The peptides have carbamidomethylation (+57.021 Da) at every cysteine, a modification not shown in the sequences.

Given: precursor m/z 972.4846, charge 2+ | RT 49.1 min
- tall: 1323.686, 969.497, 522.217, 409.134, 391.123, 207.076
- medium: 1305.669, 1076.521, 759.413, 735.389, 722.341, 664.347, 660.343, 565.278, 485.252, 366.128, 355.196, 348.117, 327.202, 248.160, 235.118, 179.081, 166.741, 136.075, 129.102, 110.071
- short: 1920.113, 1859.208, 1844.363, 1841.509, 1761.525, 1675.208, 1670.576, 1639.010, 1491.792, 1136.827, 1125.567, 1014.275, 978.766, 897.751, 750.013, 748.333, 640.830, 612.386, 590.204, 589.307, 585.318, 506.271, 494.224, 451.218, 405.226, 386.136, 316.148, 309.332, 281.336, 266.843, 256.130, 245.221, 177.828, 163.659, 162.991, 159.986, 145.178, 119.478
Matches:
1. (+43.01)-YSDLVPTGVPHAVTTDTK: confident
Mods: carbamylation on the N-terminus
Elemental formula: C85H134N22O30
Precursor mass error: -4.6 ppm
Share of listed intensity explained: 67%
Cleavages seen: 9 of 17
Taxon: Homo sapiens
Annotation:
248.160: y(2)
565.278: y(5)
664.347: y(6)
735.389: y(7)
969.497: y(9)
485.252: y(9)(2+)
1323.686: y(13)
207.076: b(1)
409.134: b(3)
522.217: b(4)
129.102: y(1)-H2O
1305.669: y(13)-H2O
759.413: y(15)-H2O(2+)
391.123: b(3)-H2O
179.081: a(1)
494.224: a(4)
235.118: internal-PH
256.130: internal-PTG
316.148: internal-SDL
355.196: internal-VPTG
405.226: internal-VPHA
506.271: internal-PHAVT
589.307: internal-PTGVPH
110.071: H immonium
136.075: Y immonium

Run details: Sample species: Homo sapiens. Conditions of this sample: clinical group: histologically normal; time: adult; material: liver; extract: basic reversed-phase peptide fractionation; method: basic reversed-phase fractionation, LTQ Orbitrap Velos; fraction: 12. Digested with trypsin. Fragmented by HCD.